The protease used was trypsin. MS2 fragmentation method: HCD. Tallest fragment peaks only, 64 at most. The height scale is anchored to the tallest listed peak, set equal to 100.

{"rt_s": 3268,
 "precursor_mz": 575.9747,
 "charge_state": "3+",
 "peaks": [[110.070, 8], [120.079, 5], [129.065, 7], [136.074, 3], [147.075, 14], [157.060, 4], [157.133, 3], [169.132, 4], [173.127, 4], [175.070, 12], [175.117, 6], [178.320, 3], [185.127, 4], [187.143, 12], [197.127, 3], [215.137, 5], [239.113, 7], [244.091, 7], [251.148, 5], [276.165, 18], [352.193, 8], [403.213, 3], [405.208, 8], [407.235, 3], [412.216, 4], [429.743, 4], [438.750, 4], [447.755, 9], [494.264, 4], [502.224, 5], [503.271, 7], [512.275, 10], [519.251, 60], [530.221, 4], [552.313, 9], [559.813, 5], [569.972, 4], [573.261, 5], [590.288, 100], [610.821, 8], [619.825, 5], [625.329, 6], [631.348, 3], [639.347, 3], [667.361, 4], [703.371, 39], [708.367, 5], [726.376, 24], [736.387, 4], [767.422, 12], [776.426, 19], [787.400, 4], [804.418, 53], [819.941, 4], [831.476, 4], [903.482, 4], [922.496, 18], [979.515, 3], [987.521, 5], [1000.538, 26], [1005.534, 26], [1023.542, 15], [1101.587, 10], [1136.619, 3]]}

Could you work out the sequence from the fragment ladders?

The precursor m/z of 575.9747 at charge 3+ translates to a neutral mass of 1724.902 Da.

y ions, from the C-terminus, starting at water plus a proton (19.018):
y1 175.117: +156.099 = R
y2 276.165: +101.048 = T
y3 405.208: +129.043 = E
y4 519.251: +114.043 = N
y5 590.288: +71.037 = A
y6 703.371: +113.083 = L/I
y7 804.418: +101.047 = T
y8 903.482: +99.064 = V
y9 1000.538: +97.056 = P
y10 1101.587: +101.049 = T
MH+ exceeds the last y ion by 624.32, corresponding to a gap, left open

b series, reading in from the N-terminus, initial value a proton (1.007):
b2 175.070: +174.063 = a mass that would fit S + S
b 625.329: +450.259 = a gap, left open
b 726.376: +101.047 = T
b 922.496: +196.120 = a gap that could be P + V
b 1023.542: +101.046 = T
b 1136.619: +113.077 = L/I

Putting the steps together: <gap 174.063><gap 450.259>TPVTLANETR. This is not a full sequence. L is written for L/I.

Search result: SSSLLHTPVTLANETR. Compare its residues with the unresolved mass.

The gap of 174.063 is SS, calculated 174.064.
The gap of 450.259 is SLLH, calculated 450.259.
The peptide's calculated mass is 1724.906 Da.

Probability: 99%
Assignments:
ion	m/z
y(5)	590.288
y(4)	519.251
y(7)	804.418
y(6)	703.371
b(10)-H2O	1005.534
y(9)	1000.538
b(7)	726.376
y(14)²⁺	776.426
b(9)	922.496
y(2)	276.165
b(10)	1023.542
a(2)	147.075
b(2)	175.070
y(14)-H2O²⁺	767.422
internal TL-CO	187.143
b(10)²⁺	512.275
y(10)	1101.587
Imm-H	110.070
y(11)-H2O²⁺	610.821
y(3)	405.208
y(6)²⁺	352.193
internal HT	239.113
b(3)-H2O	244.091
b(10)-H2O²⁺	503.271
y(1)	175.117
b(6)	625.329
b(7)-H2O	708.367
b(11)-H2O²⁺	559.813
internal TL	215.137
y(4)-NH3	502.224
y(11)²⁺	619.825
y(5)-NH3	573.261
internal LH	251.148
y(15)²⁺	819.941
p-H2O³⁺	569.972
b(2)-H2O	157.060
y(8)	903.482
y(12)-H2O²⁺	667.361
b(8)²⁺	412.216
internal PV-CO	169.132
internal LA	185.127
b(8)-H2O²⁺	403.213
b(11)	1136.619
internal LA-CO	157.133
internal PV	197.127